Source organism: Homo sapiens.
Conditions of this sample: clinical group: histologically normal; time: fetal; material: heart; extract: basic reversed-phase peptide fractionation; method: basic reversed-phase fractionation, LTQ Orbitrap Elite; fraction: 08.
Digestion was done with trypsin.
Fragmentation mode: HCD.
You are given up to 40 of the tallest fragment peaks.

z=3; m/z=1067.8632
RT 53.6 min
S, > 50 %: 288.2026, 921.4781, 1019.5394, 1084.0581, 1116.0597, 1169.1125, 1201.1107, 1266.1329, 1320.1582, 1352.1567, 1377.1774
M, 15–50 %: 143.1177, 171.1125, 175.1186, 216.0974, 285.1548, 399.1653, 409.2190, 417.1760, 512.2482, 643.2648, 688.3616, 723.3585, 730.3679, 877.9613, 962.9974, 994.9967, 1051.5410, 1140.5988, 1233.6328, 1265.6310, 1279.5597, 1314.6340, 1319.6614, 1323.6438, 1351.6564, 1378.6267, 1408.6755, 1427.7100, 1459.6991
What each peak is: 1169.1125 (y21-CH4SO 2+); 1352.1567 (y24 2+ isotope); 1084.0581 (y19-CH4SO 2+); 1201.1107 (y21 2+); 1266.1329 (y22 2+ isotope); 921.4781 (y16 2+); 1116.0597 (y19 2+); 1019.5394 (y18-CH4SO 2+); 1051.5410 (y18 2+); 994.9967 (y17 2+); 723.3585 (y12 2+); 216.0974 (internal-NT); 171.1125 (b2); 175.1186 (y1); 877.9613 (y15 2+); 1427.7100 (y12-H2O); 1233.6328 (y22-CH4SO 2+); 143.1177 (a2); 1265.6310 (y22 2+); 962.9974 (y17-CH4SO 2+); 1319.6614 (y24-CH4SO 2+); 1408.6755 (y25 2+); 1314.6340 (y23-NH3 2+); 730.3679 (y6); 285.1548 (b3); 1351.6564 (y24 2+)
Top candidate: AVNTNGDEGLELM[+15.9949]SPIVTISREEGLC[+57.0215]QPR
Certainty: confident, 99%
PTMs: oxidation on M13 and carbamidomethylation on C26; Formula: C132H221N39O49S2; Monoisotopic mass: 3200.5442 Da; Error: +7.4 ppm; Backbone bonds with an ion: 14 of 28; Residues whose order the peaks leave open: A1-V2, G6-D7, G9-L10, P15-V17, T18-E23, G24-P28